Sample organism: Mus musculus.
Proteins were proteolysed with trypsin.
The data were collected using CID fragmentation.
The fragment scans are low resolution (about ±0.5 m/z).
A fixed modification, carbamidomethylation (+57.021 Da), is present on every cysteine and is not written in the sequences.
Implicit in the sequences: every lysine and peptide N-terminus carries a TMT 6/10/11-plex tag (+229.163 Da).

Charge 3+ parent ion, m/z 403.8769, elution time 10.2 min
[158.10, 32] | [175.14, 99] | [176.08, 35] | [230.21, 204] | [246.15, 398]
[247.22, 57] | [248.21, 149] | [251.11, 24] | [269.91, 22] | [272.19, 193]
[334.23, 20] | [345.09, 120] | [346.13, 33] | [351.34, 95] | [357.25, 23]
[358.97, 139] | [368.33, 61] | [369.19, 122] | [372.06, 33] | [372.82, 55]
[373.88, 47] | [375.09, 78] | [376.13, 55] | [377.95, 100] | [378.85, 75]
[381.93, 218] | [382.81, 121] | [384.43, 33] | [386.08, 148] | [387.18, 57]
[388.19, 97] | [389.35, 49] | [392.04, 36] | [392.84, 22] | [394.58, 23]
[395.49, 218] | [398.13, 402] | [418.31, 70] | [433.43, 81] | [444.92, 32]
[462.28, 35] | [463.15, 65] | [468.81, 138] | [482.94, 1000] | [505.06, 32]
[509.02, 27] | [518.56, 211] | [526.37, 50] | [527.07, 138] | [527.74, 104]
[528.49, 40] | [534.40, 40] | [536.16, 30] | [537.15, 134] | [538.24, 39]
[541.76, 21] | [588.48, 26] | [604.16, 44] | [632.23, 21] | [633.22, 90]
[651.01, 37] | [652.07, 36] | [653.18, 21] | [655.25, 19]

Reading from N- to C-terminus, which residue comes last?
Arginine (R).

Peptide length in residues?
8 residues.

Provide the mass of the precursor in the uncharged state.
Subtract 1.00728 from the m/z and multiply the result by 3: 1208.609 Da.

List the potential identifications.
DRGNYEAR (99%)

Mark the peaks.
175.14,y1
246.15,y2
345.09,b1
375.09,y3
398.13,precursor-H2O^3
433.43,y7^2
482.94,b6^2
518.56,b7^2

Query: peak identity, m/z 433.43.
m/z 433.43 represents y7^2, namely the last 7 residues (RGNYEAR), charge 2+.

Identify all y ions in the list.
y1, y2, y3 and y7.

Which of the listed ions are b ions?
b1, b6 and b7.

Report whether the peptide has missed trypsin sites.
missed=1; after R2.